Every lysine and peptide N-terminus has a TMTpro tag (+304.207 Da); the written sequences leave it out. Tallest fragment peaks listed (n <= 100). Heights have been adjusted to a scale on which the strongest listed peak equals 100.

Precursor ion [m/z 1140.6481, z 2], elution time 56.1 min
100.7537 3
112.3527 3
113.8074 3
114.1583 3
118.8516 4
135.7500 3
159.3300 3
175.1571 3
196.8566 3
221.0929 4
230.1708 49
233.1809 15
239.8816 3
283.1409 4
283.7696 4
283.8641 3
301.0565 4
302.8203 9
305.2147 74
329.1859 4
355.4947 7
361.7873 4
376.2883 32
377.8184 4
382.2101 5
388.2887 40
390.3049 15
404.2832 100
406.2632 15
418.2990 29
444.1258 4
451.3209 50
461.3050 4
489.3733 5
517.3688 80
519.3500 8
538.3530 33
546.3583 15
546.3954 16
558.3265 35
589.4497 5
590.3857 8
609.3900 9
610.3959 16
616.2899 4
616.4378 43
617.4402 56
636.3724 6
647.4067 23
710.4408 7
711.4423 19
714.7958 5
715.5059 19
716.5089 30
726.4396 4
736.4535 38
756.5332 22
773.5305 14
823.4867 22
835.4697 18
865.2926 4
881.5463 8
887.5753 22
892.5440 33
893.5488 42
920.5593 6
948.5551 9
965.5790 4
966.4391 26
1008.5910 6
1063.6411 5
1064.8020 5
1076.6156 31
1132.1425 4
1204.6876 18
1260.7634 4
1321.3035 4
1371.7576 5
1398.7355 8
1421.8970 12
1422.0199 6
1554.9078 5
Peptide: TLAGMGLQPGNISPTSK [99%]
PTMs: only the fixed ones | Chemical formula: C87[13C]14H172N22[15N]4O30S | Theoretical neutral mass: 2279.2804 Da | Error: +0.5 ppm | Protein: Protein kinase C eta type (Prkch, P23298) | Position in protein: 305-321 | Organism: Mus musculus
Annotated peaks: 305.2147: intact tag; 451.3209: y1; 736.4535: y4; 538.3530: y2; 1076.6156: b8; 647.4067: b4; 823.4867: y5; 835.4697: b6; 1204.6876: y9; 406.2632: b1; 948.5551: b7; 519.3500: b2; 590.3857: b3; 920.5593: a7; 382.2101: PGNI internal; 1132.1425: precursor-17^2; 283.1409: QPG internal

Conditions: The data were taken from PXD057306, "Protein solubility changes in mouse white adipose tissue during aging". Organism of origin: Mus musculus. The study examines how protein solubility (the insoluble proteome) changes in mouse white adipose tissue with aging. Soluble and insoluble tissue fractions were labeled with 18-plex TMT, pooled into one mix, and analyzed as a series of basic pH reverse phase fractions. Conditions of this sample: run type: fraction series; material: white adipose tissue; fraction: basic pH reverse phase fraction 40. The protein sample was treated with trypsin for digestion. Acquired on Q Exactive HF with HCD.